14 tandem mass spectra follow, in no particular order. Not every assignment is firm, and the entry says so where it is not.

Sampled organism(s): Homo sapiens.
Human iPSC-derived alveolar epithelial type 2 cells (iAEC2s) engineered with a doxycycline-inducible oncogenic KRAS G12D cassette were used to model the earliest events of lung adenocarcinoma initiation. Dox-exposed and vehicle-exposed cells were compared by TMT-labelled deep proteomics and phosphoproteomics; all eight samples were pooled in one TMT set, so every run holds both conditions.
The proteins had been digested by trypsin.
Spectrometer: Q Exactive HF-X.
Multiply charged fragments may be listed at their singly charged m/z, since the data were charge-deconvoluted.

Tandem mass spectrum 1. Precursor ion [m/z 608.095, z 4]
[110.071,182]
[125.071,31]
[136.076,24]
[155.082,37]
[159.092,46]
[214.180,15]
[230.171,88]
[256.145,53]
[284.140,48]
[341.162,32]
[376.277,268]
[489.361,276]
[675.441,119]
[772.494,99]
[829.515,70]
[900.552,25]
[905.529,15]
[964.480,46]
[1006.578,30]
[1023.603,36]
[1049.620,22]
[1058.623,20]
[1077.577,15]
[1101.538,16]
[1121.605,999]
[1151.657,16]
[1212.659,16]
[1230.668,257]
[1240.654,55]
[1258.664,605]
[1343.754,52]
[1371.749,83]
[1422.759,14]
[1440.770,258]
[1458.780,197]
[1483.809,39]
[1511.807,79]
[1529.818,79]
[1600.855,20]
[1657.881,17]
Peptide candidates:
1) [TMT6plex]-GK[TMT6plex]C[Carbamidomethyl]TTDHISAAGPWLK[TMT6plex] (confidence 99%)
Assigned peaks: b6 (1121.605) | b7 (1258.664) | y2 (489.361) | y1 (376.277) | b9-H2O (1440.770) | a7 (1230.668) | b9 (1458.780) | imm H (110.071) | y3 (675.441) | y4 (772.494) | tag ion (230.171) | b8 (1371.749) | b10-H2O (1511.807) | b10 (1529.818) | y5 (829.515) | b7-H2O (1240.654) | int(PW-CO) (256.145) | a8 (1343.754) | int(PW) (284.140) | imm W (159.092) | int(GP) (155.082) | int(GPW) (341.162) | b5 (1006.578) | y6 (900.552) | y8 (1058.623) | b11 (1600.855) | b12 (1657.881) | b4 (905.529)

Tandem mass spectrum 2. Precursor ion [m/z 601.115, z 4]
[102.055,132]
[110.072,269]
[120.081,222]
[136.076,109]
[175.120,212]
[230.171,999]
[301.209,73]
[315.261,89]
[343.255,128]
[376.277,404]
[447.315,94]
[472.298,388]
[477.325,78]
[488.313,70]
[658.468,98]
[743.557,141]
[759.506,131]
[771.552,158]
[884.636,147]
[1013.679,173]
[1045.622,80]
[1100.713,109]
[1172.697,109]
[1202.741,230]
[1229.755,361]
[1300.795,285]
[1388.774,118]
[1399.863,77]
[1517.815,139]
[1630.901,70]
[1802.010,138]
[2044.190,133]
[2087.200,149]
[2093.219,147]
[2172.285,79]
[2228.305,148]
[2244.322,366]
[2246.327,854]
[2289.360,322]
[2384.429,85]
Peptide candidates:
1) [TMT6plex]-AK[TMT6plex]LLESEAVNENLRK[TMT6plex] (confidence 99%)
Assigned peaks: tag ion (230.171) | y1 (376.277) | b7 (1229.755) | b8 (1300.795) | b5 (1013.679) | b3 (771.552) | b4 (884.636) | a3 (743.557) | y11 (1517.815) | imm E (102.055) | y4 (759.506) | y10 (1388.774) | y8 (1172.697) | b6 (1100.713) | b2 (658.468) | b9 (1399.863) | b1 (301.209) | y12 (1630.901)

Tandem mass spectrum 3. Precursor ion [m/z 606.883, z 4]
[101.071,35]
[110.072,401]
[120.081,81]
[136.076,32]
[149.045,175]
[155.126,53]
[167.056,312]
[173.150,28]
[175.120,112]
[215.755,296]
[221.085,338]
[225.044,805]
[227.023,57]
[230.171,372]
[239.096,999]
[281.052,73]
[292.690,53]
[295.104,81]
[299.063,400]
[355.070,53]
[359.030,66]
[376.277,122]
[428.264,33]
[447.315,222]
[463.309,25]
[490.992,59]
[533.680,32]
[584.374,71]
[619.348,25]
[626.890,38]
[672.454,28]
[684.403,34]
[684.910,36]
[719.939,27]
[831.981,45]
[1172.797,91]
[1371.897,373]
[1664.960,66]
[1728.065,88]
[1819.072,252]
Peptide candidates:
1) [TMT6plex]-K[TMT6plex]K[TMT6plex]LDAQVQELHAK[TMT6plex] (confidence 99%)
Assigned peaks: imm H (110.072) | b6 (1371.897) | tag ion (230.171) | y2 (447.315) | y1 (376.277) | b4 (1172.797) | b9 (1728.065) | y3 (584.374) | b7+++ (490.992) | y3++ (292.690) | imm Q (101.071) | b8+++ (533.680)

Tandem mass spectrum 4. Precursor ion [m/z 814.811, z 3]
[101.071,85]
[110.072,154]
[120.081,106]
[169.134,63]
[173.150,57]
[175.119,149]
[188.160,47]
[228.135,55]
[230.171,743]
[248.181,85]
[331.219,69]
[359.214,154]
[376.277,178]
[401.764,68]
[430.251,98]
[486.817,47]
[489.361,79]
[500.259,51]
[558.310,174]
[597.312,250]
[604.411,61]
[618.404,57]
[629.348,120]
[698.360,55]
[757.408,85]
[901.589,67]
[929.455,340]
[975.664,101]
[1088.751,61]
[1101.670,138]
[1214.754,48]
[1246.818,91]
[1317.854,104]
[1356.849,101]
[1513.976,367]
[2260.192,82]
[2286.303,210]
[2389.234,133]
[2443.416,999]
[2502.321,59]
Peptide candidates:
1) [TMT6plex]-EAQAQGDPVASAIK[TMT6plex]ELK[TMT6plex] (confidence 99%)
Assigned peaks: tag ion (230.171) | y10 (1513.976) | b7 (929.455) | y1 (376.277) | b3 (558.310) | b1 (359.214) | b4 (629.348) | y8 (1317.854) | y4 (975.664) | b2 (430.251) | y7 (1246.818) | imm Q (101.071) | b5 (757.408) | y2 (489.361) | a1 (331.219) | y5 (1088.751) | y3 (618.404)

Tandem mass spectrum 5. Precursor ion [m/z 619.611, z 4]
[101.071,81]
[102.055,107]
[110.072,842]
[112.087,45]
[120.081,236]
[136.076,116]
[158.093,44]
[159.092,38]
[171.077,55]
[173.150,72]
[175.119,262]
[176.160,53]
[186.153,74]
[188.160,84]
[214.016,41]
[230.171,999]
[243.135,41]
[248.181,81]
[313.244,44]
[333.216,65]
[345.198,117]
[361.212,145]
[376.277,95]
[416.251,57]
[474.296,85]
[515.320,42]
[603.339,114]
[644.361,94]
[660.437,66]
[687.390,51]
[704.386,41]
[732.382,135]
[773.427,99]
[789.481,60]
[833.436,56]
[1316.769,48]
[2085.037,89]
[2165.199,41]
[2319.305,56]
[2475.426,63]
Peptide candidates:
1) [TMT6plex]-MLEELNK[TMT6plex]QIEEQK[TMT6plex]R (confidence 99%)
Assigned peaks: tag ion (230.171) | y1 (175.119) | b1 (361.212) | b4 (732.382) | b3 (603.339) | imm E (102.055) | b2 (474.296) | imm Q (101.071) | y3 (660.437) | a1 (333.216) | parent (2475.426) | y4 (789.481) | b7 (1316.769) | imm R-NH3 (112.087) | y1-NH3 (158.093) | a4 (704.386)

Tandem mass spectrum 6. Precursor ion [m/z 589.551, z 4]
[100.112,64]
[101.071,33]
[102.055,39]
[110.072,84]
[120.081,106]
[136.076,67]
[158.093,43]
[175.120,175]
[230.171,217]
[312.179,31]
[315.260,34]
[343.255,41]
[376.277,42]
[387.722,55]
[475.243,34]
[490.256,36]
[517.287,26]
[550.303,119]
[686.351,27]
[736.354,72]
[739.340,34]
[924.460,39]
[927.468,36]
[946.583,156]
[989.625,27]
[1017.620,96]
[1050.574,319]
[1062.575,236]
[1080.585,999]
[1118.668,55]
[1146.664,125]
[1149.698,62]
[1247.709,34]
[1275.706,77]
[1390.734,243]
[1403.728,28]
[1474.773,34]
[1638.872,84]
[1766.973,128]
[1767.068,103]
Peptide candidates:
1) [TMT6plex]-EMVK[TMT6plex]AEEDTQFNYHR (confidence 99%)
Assigned peaks: b8 (1390.734) | tag ion (230.171) | y1 (175.120) | b4 (946.583) | b6 (1146.664) | imm F (120.081) | b5 (1017.620) | imm H (110.072) | b7 (1275.706) | y5 (736.354) | imm Y (136.076) | a6 (1118.668) | y1-NH3 (158.093) | imm E (102.055) | y13-H2O++ (924.460) | b2 (490.256) | y3 (475.243) | a7 (1247.709) | imm Q (101.071) | y2 (312.179) | a5 (989.625)

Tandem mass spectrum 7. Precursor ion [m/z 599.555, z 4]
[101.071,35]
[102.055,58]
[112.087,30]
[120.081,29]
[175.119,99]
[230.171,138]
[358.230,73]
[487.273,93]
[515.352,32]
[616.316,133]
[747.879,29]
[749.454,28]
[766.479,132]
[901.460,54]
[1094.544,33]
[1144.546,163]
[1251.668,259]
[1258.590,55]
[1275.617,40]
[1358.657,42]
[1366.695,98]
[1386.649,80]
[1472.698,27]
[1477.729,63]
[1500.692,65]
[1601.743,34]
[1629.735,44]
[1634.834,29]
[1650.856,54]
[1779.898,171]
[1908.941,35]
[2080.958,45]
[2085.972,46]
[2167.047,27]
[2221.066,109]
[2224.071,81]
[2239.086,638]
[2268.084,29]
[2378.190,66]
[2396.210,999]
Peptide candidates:
1) [TMT6plex]-QEEERQDGGQNESFK[TMT6plex]R (confidence 99%)
Assigned peaks: y9 (1251.668) | y13 (1779.898) | b7 (1144.546) | tag ion (230.171) | b3 (616.316) | y4 (766.479) | y1 (175.119) | y10 (1366.695) | b2 (487.273) | b10 (1386.649) | b1 (358.230) | b11 (1500.692) | y11-NH3 (1477.729) | imm E (102.055) | b9 (1258.590) | b5 (901.460) | y12 (1650.856) | b12 (1629.735) | a10 (1358.657) | y14 (1908.941) | imm Q (101.071) | a12 (1601.743) | y2-NH3 (515.352) | imm R-NH3 (112.087) | y11++ (747.879) | imm F (120.081) | y4-NH3 (749.454) | a11 (1472.698)

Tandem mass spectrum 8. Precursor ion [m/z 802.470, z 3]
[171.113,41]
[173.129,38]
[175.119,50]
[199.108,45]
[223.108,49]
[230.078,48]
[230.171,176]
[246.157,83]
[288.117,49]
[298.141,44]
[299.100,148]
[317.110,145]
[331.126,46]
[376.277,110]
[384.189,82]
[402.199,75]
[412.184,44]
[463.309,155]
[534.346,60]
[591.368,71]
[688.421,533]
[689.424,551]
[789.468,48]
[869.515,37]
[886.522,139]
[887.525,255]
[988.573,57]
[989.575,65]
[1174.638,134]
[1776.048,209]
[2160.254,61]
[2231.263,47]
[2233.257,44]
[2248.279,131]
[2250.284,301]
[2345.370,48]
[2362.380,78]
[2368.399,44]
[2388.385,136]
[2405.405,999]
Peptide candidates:
1) [TMT6plex]-ASGVSK[TMT6plex]ATEVSK[TMT6plex]TPEAR (confidence 60%)
Assigned peaks: parent (2405.405) | tag ion (230.171) | y2 (246.157) | b15 (2160.254) | y1 (175.119) | b16 (2231.263)

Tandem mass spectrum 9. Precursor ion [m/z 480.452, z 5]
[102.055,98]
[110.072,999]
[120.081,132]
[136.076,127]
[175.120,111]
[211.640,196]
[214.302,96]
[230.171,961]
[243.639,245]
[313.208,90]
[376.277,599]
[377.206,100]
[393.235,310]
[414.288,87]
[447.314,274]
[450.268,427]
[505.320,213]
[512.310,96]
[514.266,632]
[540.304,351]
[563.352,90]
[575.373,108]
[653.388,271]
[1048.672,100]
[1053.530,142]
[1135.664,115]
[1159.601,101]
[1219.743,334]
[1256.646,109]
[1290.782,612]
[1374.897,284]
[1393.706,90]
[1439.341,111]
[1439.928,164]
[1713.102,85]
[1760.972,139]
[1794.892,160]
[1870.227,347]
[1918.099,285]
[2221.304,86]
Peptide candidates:
1) [TMT6plex]-YFLHQSHEEREHAEK[TMT6plex] (confidence 99%)
Assigned peaks: imm H (110.072) | tag ion (230.171) | y1 (376.277) | b2 (540.304) | b1 (393.235) | b3 (653.388) | y2 (505.320) | imm F (120.081) | imm Y (136.076) | y8 (1256.646) | imm E (102.055) | a2 (512.310) | y9 (1393.706)

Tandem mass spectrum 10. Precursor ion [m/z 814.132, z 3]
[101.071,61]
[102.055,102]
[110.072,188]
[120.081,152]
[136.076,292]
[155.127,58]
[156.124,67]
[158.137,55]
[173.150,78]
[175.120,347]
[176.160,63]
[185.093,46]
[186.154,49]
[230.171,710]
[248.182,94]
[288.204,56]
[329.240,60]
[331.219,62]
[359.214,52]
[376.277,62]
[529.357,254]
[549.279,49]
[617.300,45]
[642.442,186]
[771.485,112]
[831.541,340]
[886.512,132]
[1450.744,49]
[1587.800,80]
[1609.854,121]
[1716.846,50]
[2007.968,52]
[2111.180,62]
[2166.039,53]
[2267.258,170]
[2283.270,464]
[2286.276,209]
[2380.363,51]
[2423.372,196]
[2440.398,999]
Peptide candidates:
1) [TMT6plex]-TSGK[TMT6plex]FSGEELDK[TMT6plex]LWR (confidence 60%)
Assigned peaks: tag ion (230.171) | y1 (175.120) | y4 (831.541) | imm F (120.081) | b11 (1609.854) | imm E (102.055) | b1 (331.219)

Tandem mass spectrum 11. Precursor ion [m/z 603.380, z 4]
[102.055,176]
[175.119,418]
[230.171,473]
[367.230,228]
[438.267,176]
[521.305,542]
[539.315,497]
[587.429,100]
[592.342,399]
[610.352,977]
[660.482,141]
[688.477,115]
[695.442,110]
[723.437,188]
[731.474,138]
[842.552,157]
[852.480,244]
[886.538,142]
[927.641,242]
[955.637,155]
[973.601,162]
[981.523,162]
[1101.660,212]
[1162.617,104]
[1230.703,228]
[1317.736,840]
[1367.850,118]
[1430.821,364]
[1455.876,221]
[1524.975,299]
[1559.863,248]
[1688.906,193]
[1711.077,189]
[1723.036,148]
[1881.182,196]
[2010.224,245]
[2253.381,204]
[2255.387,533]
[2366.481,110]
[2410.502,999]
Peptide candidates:
1) [TMT6plex]-K[TMT6plex]TPGLPK[TMT6plex]DVSVAELLR (confidence 99%)
Assigned peaks: parent (2410.502) | tag ion (230.171) | y1 (175.119) | b8 (1524.975) | b13 (2010.224) | a5 (927.641) | y11 (1455.876) | b12 (1881.182) | b10 (1711.077) | imm E (102.055) | b4 (842.552) | b5 (955.637) | y14 (1723.036) | y8 (886.538) | a2 (660.482) | b2 (688.477) | b1 (587.429)

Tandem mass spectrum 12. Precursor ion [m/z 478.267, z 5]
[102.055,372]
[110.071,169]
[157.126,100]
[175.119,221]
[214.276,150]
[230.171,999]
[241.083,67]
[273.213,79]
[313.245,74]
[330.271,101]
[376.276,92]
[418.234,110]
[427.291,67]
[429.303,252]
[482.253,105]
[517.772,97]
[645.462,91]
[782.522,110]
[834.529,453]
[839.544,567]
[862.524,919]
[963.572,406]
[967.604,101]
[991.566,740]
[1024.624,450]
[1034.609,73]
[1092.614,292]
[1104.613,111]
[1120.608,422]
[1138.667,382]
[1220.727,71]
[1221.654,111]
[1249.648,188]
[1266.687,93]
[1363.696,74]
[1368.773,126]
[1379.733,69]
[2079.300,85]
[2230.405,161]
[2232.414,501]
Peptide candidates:
1) [TMT6plex]-MGSK[TMT6plex]EEENGQGHLK[TMT6plex]R (confidence 99%)
Assigned peaks: tag ion (230.171) | b4 (862.524) | b5 (991.566) | y5 (839.544) | a4 (834.529) | y7 (1024.624) | b6 (1120.608) | a5 (963.572) | y8 (1138.667) | imm E (102.055) | a6 (1092.614) | y1 (175.119) | b7 (1249.648) | imm H (110.071) | a7 (1221.654) | y4 (782.522) | b2 (418.234) | y6 (967.604) | y3 (645.462) | b8 (1363.696) | y10-NH3 (1379.733)

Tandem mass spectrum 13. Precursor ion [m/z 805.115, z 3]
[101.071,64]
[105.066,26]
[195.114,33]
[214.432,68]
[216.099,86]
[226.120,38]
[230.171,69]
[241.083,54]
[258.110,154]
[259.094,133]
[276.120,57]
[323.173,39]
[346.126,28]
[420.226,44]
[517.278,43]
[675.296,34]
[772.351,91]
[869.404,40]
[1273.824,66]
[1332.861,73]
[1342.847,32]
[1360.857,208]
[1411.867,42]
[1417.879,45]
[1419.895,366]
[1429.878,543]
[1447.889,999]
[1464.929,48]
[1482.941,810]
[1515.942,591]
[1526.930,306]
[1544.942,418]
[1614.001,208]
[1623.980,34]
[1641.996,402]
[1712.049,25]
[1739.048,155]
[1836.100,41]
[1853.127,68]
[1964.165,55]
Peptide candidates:
1) [TMT6plex]-K[TMT6plex]SGK[TMT6plex]QGSSPPPPQSSQE (confidence 99%)
Assigned peaks: b8 (1447.889) | b8-H2O (1429.878) | b9 (1544.942) | b10 (1641.996) | a8 (1419.895) | b9-H2O (1526.930) | b7 (1360.857) | a10 (1614.001) | b11 (1739.048) | y2-H2O (258.110) | y2-NH3 (259.094) | y7 (772.351) | int(QS) (216.099) | a7 (1332.861) | tag ion (230.171) | b6 (1273.824) | imm Q (101.071) | y2 (276.120) | b13 (1964.165) | int(PPPQ) (420.226) | int(PPPPQ) (517.278) | b12 (1836.100) | y8 (869.404) | int(PPQ) (323.173) | int(PQ) (226.120) | y6 (675.296) | b10-H2O (1623.980) | int(PP) (195.114) | b7-H2O (1342.847) | y3-NH3 (346.126)

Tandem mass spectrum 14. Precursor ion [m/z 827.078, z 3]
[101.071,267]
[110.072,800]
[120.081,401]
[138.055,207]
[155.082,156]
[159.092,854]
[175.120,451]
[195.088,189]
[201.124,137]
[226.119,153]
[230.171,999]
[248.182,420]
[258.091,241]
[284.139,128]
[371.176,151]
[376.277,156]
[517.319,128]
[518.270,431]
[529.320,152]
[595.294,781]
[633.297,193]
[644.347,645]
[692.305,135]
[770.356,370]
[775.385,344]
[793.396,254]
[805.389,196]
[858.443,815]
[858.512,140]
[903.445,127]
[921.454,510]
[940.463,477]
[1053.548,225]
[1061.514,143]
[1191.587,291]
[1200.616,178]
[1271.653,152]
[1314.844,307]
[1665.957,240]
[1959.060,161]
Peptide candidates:
1) [TMT6plex]-YSDPTQWTAFLGLHDQSQR (confidence 99%)
Assigned peaks: tag ion (230.171) | imm W (159.092) | imm H (110.072) | b3 (595.294) | b6 (921.454) | y8 (940.463) | y1 (175.120) | y4 (518.270) | imm F (120.081) | y6 (770.356) | b5-H2O (775.385) | imm Q (101.071) | b5 (793.396) | y9 (1053.548) | y5 (633.297) | y10 (1200.616) | y11 (1271.653) | b6-H2O (903.445)